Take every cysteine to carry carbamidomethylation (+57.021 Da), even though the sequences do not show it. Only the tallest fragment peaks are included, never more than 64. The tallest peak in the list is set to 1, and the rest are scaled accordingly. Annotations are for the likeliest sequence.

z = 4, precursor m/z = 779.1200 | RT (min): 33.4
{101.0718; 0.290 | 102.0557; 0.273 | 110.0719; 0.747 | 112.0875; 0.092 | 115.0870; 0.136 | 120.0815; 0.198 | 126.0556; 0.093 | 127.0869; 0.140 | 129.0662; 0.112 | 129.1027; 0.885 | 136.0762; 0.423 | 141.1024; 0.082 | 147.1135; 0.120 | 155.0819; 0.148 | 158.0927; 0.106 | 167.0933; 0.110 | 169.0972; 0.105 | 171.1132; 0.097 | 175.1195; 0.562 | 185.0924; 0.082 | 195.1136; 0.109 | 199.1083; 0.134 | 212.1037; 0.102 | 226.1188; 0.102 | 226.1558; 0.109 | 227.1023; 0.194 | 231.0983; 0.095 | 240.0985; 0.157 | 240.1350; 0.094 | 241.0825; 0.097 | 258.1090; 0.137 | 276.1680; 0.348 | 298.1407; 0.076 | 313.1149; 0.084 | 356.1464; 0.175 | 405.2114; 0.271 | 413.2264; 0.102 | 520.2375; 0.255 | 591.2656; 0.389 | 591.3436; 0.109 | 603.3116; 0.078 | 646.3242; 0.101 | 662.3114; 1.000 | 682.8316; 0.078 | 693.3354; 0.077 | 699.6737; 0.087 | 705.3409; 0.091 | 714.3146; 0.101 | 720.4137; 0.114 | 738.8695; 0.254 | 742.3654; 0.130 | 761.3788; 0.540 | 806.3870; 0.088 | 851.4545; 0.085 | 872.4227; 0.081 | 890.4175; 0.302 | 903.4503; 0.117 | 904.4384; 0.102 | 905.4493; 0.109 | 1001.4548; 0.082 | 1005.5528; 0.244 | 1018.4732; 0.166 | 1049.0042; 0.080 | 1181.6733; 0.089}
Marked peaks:
175.1195: y1
276.1680: y2
405.2114: y3
520.2375: y4
591.2656: y5
662.3114: y6
761.3788: y7
890.4175: y8
1018.4732: y9
158.0927: y1-NH3
872.4227: y8-H2O
1001.4548: y9-NH3
682.8316: b13-H2O++
258.1090: int(AAD)
356.1464: int(PEE)
101.0718: immonium Q
102.0557: immonium E
112.0875: immonium R-NH3
Top hit: DGPPKKQVCGDSIKPEETEQEVAADETR (very likely, 90%)
Modified residues: only the fixed ones; Elemental formula: C128H209N37O51S; Precursor mass error: -3.5 ppm; Intensity explained: 42%; Source protein: Target of EGR1 protein 1 (TOE1, Q96GM8)

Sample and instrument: The biological material was derived from Homo sapiens. Sample details: material: peripheral blood mononuclear cells; treatment: inflammatory stimulation; extract: nuclear proteins; method: Q Exactive LC-MS/MS. Digestion of the proteins employed trypsin. Fragmentation used: HCD.